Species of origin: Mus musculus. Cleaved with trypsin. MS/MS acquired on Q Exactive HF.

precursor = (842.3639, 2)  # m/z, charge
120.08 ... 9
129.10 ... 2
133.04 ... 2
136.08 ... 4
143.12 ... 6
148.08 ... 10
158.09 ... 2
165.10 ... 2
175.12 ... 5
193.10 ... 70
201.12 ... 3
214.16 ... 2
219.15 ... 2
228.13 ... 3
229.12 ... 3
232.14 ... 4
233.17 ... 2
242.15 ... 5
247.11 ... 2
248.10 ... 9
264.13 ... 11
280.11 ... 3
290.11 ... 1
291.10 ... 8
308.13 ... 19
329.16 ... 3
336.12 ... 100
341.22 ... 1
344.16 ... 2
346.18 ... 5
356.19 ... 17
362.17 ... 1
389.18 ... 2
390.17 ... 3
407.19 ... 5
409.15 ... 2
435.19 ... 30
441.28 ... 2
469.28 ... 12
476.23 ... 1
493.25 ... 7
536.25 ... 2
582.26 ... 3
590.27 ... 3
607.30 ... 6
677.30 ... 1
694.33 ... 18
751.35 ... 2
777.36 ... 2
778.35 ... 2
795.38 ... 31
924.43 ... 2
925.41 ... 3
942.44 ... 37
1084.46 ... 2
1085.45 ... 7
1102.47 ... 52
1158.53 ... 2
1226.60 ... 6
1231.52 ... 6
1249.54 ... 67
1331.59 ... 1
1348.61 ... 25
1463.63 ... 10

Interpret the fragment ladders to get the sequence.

The precursor at m/z 842.3639 with charge 2+ has a neutral mass of 1682.713 Da.

y ladder as read from the C-terminus, with water plus a proton (19.018) as the base:
y1 175.12: +156.10 = R
y2 232.14: +57.02 = G
y3 346.18: +114.04 = N
y4 493.25: +147.07 = F
y5 607.30: +114.05 = N
y6 694.33: +87.03 = S
y7 795.38: +101.05 = T
y8 942.44: +147.06 = F
y9 1102.47: +160.03 = C(+57.02)
y10 1249.54: +147.07 = F
y11 1348.61: +99.07 = V
y12 1463.63: +115.02 = D
The whole peptide (MH+) lies 220.09 above the last y ion, matching Y with the terminal +57.02

Stepping through the b ions from the N-terminus, beginning from a proton (1.007):
b? 336.12: +335.11 = a gap (residues unknown)
b? 435.19: +99.07 = V
b? 582.26: +147.07 = F

Spectrum assigned to (cam)-YDVFC(cam)FTSNFNGR (calc. 1682.715 Da).

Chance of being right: 90%
Fragment annotation: 120.08 [immonium F] | 133.04 [immonium C(cam)] | 136.08 [immonium Y] | 158.09 [y1-NH3] | 175.12 [y1] | 193.10 [a1] | 232.14 [y2] | 308.13 [a2] | 329.16 [y3-NH3] | 336.12 [b2] | 346.18 [y3] | 362.17 [internal DVF] | 409.15 [internal C(cam)FT] | 435.19 [b3] | 476.23 [y4-NH3] | 493.25 [y4] | 582.26 [b4] | 590.27 [y5-NH3] | 607.30 [y5] | 677.30 [y6-NH3] | 694.33 [y6] | 777.36 [y7-H2O] | 778.35 [y7-NH3] | 795.38 [y7] | 924.43 [y8-H2O] | 925.41 [y8-NH3] | 942.44 [y8] | 1084.46 [y9-H2O] | 1085.45 [y9-NH3] | 1102.47 [y9] | 1249.54 [y10] | 1331.59 [y11-NH3] | 1348.61 [y11] | 1463.63 [y12]